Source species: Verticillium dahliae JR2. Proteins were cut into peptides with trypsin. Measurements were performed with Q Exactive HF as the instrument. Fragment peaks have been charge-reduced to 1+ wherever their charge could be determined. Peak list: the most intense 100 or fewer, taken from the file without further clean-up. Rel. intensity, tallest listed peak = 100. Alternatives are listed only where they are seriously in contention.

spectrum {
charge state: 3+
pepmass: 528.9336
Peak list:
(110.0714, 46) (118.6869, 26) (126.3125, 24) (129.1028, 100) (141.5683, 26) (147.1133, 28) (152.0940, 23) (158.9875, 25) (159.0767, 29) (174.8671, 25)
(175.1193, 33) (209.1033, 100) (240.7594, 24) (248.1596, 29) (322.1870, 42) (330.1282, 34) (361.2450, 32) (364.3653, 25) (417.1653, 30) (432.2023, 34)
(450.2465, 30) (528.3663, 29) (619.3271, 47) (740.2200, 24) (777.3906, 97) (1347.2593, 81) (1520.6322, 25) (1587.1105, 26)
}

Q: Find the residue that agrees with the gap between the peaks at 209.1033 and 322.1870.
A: The difference is 113.0837, which corresponds to leucine or isoleucine (L/I), residue mass 113.0841.

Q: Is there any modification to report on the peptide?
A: No modifications to list.

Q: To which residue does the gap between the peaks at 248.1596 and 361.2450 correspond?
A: The gap amounts to 113.0854; the matching residue is leucine or isoleucine (L/I) at residue mass 113.0841.

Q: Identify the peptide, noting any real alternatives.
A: AHLQETGASAEEITK
Confidence: secure, 99%

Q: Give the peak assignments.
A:
| m/z | ion |
|---|---|
| 129.1028 | y1-H2O |
| 209.1033 | b2 |
| 777.3906 | y7 |
| 619.3271 | y5 |
| 110.0714 | Imm-H |
| 322.1870 | b3 |
| 330.1282 | internal AEE |
| 361.2450 | y3 |
| 450.2465 | b4 |
| 159.0767 | internal TG |
| 248.1596 | y2 |
| 147.1133 | y1 |